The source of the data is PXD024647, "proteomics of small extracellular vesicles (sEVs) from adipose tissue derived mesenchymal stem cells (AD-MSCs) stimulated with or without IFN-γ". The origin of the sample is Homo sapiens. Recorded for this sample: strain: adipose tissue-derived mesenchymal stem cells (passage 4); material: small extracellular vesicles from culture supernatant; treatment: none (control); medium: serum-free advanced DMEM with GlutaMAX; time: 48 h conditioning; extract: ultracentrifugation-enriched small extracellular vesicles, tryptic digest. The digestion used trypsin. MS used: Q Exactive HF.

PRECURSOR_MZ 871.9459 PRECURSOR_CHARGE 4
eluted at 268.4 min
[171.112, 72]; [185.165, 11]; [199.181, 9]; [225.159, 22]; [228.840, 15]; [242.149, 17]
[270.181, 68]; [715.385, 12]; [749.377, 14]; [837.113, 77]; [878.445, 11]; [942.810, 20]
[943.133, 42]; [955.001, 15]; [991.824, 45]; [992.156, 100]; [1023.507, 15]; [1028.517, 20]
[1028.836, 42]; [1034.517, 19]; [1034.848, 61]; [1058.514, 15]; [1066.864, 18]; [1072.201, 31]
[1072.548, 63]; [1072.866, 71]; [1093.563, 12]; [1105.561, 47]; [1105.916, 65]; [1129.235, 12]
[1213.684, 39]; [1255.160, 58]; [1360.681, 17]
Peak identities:
mz,ion
715.39,y6
1058.51,y9 +DEV
1360.68,y12 +SSK
749.38,y13++ +H
955.00,y17++
1028.52,y18++ +F
1255.16,y22++
837.11,y22+++
942.81,y25+++ +SDD
991.82,y26+++ +F
1034.85,y27+++ +Q(deam)
1072.55,y28+++ +I
1105.56,y29+++ +V
1129.24,y30+++ +A
171.11,b2 +VA
270.18,b3 +V
992.16,y26+++ iso1
Matches:
- VAVIQ(deam)FSDDPKVEFLLNAHSSKDEVQNAVQR [toss-up]
- VAVIQFSDDPKVEFLLNAHSSKDEVQNAVQR at M+1 [long shot]
The extra dalton could be deamidation or an isotope peak.
Source protein: Collagen alpha-3(VI) chain (COL6A3, P12111)
Position in protein: 1271-1301
Organism: Homo sapiens
Precursor neutral mass: 3483.754 Da